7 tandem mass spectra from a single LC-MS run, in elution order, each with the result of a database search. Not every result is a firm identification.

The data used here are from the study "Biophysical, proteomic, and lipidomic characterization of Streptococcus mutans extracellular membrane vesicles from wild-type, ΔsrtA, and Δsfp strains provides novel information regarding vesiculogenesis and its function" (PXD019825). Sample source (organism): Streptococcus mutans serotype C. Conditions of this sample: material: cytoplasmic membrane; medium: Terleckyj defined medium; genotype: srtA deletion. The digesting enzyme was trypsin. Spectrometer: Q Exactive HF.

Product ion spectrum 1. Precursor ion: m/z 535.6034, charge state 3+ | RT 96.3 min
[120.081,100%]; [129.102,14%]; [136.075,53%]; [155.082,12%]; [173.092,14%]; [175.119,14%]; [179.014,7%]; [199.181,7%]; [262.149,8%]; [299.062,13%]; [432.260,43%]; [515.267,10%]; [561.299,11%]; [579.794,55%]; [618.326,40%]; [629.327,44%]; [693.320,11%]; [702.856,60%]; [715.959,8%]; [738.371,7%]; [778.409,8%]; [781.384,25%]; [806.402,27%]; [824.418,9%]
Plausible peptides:
* EAFVEIIYGEGISR with a sodium ion in place of a proton (+21.982 Da); the site is not settled (highly likely, 90%)
Ions assigned: 175.119 y1, 262.149 y2, 432.260 y4, 561.299 y5, 618.326 y6, 781.384 y7, 579.794 y10(2+), 629.327 y11(2+), 702.856 y12(2+), 738.371 y13(2+), 824.418 b7, 693.320 b6-H2O, 806.402 b7-H2O, 173.092 a2, 120.081 imm. F, 136.075 imm. Y

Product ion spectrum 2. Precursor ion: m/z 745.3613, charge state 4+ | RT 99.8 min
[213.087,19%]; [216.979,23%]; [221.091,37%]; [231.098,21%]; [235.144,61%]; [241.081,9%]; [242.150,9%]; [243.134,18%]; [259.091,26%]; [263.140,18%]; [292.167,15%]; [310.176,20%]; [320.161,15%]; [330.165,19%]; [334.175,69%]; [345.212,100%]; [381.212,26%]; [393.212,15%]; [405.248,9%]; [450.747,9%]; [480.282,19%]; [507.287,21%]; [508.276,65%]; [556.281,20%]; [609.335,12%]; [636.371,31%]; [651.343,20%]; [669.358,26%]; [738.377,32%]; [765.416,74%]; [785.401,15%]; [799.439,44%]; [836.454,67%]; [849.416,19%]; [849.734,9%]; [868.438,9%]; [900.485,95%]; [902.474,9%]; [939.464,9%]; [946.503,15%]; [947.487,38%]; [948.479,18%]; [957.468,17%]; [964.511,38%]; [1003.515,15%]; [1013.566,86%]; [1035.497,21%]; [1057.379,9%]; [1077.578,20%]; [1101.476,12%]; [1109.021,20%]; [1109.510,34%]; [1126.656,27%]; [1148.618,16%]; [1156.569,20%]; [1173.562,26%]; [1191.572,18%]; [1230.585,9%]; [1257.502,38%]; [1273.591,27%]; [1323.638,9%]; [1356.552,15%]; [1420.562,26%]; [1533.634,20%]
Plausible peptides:
* LGYVSLEFAQQSNDDYLLTYKYPTK and a sodium ion in place of a proton (+21.982 Da), position not fixed by the fragments (highly likely, 90%)
Ions assigned: 345.212 y3, 508.276 y4, 636.371 y5, 799.439 y6, 900.485 y7, 450.747 y7(2+), 1013.566 y8, 507.287 y8(2+), 1126.656 y9, 1035.497 y17(2+), 1109.021 y18(2+), 1173.562 y19(2+), 1273.591 y21(2+), 849.416 y21(3+), 334.175 b3, 1323.638 b12, 310.176 y5-NH3(2+), 320.161 internal-GYV, 330.165 internal-SLE, 393.212 internal-TYK, 556.281 internal-TYKY

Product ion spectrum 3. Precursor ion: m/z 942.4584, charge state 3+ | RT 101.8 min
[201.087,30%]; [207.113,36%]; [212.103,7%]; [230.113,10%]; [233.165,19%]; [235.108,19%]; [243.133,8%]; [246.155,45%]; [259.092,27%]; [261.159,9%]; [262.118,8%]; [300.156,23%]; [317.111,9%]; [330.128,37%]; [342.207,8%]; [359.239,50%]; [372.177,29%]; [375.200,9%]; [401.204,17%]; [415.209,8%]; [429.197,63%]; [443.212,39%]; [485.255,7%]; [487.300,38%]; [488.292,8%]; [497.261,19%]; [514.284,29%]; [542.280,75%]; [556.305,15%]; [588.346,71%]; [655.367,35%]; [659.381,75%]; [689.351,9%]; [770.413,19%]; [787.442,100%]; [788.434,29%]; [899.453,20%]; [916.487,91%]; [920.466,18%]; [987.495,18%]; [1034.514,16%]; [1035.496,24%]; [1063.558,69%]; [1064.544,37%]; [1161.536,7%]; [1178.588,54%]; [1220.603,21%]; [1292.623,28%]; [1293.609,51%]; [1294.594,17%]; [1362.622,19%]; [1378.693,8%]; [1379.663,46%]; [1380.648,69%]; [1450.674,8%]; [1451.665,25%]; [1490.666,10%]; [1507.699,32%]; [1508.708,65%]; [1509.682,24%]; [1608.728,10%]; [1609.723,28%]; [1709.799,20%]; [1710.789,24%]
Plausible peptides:
* VAEEIIFNAQTTGASN(+0.98)DFEQATQLAR (more likely than not, 80%)
* VAEEIIFN(+0.98)AQTTGASNDFEQATQLAR (less likely, 10%)
Ions assigned, assuming the first: 246.155 y2, 359.239 y3, 487.300 y4, 588.346 y5, 659.381 y6, 787.442 y7, 1063.558 y9, 1178.588 y10, 1293.609 y11, 1380.648 y12, 1451.665 y13, 1508.708 y14, 1609.723 y15, 1710.789 y16, 300.156 b3, 429.197 b4, 542.280 b5, 655.367 b6, 916.487 b8, 770.413 y7-NH3, 1161.536 y10-NH3, 1362.622 y12-H2O, 1490.666 y14-H2O, 899.453 b8-NH3, 401.204 a4, 514.284 a5, 201.087 internal-AE, 212.103 internal-QT-H2O, 230.113 internal-QT, 233.165 internal-IF-CO, 243.133 internal-EI, 259.092 internal-EE, 261.159 internal-IF, 262.118 internal-FN, 330.128 internal-AEE, 372.177 internal-EEI, 375.200 internal-IFN, 443.212 internal-AEEI

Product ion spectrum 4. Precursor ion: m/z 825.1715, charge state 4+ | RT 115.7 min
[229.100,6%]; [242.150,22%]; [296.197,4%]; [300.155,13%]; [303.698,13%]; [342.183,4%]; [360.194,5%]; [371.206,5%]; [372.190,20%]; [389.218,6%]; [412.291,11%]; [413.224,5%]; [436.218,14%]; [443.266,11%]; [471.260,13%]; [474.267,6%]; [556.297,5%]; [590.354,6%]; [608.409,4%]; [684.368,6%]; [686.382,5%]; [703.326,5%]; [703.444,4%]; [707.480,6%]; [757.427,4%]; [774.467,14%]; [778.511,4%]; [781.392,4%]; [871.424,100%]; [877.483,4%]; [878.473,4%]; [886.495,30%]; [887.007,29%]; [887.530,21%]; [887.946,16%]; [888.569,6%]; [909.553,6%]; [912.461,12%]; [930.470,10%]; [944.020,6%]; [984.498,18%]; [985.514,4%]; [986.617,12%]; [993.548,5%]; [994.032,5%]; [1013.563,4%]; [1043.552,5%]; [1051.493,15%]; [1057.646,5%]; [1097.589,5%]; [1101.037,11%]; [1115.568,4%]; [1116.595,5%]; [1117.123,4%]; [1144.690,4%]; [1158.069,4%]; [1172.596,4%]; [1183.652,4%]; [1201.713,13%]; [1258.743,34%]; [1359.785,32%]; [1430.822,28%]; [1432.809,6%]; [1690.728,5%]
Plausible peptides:
* KLGIPVVAMVDTNADPDDIDVIIPANDDAIR plus a sodium ion in place of a proton (+21.982 Da), site not determined (about even, 40%)
Ions assigned: 474.267 y4, 703.326 y6, 871.424 y8, 436.218 y8(2+), 984.498 y9, 1097.589 y10, 781.392 y14(2+), 412.291 b4, 608.409 b6, 707.480 b7, 778.511 b8, 909.553 b9, 1051.493 b20(2+), 1101.037 b21(2+), 296.197 b6-NH3(2+), 300.155 internal-DAI

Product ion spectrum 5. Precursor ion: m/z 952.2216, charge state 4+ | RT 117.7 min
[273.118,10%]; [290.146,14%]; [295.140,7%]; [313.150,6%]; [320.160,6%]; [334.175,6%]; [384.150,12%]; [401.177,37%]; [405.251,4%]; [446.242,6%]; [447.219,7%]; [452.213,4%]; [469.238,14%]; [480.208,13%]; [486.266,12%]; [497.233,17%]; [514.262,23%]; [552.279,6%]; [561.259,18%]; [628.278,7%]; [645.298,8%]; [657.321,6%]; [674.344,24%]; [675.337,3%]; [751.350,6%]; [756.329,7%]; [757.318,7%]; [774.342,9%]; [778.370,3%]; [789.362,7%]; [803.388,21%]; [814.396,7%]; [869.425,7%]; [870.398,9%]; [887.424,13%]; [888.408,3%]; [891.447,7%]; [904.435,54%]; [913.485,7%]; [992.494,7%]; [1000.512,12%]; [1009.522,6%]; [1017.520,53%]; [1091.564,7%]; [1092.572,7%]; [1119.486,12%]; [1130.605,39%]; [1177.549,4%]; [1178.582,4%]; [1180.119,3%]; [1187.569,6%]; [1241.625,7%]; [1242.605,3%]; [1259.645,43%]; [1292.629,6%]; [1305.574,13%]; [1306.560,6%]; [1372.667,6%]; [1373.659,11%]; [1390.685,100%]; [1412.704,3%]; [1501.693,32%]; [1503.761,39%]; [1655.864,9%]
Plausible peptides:
* KSATNFEITVSNVPNTISGIMVPVWSDQNGQDDIK isolated at M+1 (less likely, 35%)
* KSATNFELTVSNVPNTISGIMVPVWSDQNGQDDIK isolated at M+1 (less likely, 35%)
* KSATNFEITVSNVPN(+0.98)TISGIMVPVWSDQNGQDDIK (less likely, 20%)
Ions assigned, assuming the first: 675.337 y6, 789.362 y7, 1119.486 y10, 1305.574 y11, 1501.693 y13, 751.350 y13(2+), 778.370 b7, 891.447 b8, 992.494 b9, 1091.564 b10, 1178.582 b11, 1292.629 b12, 657.321 y6-H2O, 1241.625 b24-H2O(2+), 1092.572 b10 isotope

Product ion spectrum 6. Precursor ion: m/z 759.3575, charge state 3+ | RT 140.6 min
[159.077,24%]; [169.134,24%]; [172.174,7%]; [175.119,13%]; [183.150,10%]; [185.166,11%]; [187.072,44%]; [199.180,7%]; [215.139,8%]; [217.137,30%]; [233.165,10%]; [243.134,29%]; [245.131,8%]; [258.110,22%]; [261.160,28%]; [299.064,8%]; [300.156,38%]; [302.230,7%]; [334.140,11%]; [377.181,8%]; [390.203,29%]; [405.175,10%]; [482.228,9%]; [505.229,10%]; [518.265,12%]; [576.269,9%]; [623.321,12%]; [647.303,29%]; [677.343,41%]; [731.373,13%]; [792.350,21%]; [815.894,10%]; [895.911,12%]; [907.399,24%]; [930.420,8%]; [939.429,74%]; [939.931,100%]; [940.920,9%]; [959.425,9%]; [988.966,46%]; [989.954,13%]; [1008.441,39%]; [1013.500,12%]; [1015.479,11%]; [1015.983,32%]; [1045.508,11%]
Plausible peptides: no confident match

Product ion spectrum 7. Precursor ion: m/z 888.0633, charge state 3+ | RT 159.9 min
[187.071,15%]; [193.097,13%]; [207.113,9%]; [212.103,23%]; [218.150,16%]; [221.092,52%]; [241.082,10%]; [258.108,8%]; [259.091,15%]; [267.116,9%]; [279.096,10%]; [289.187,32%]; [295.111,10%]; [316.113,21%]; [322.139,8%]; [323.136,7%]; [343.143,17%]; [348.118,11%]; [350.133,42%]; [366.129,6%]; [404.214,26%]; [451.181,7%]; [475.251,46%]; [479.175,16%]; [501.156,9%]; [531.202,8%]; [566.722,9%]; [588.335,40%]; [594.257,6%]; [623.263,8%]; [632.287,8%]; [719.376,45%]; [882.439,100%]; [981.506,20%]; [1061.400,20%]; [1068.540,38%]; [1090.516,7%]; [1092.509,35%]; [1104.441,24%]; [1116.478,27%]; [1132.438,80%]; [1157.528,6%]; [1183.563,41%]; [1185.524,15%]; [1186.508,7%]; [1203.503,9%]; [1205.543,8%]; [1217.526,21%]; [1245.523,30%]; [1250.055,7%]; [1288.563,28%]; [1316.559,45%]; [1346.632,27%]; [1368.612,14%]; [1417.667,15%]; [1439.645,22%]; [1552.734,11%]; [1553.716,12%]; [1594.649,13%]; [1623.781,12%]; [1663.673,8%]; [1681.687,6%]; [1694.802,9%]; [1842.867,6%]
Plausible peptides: not identified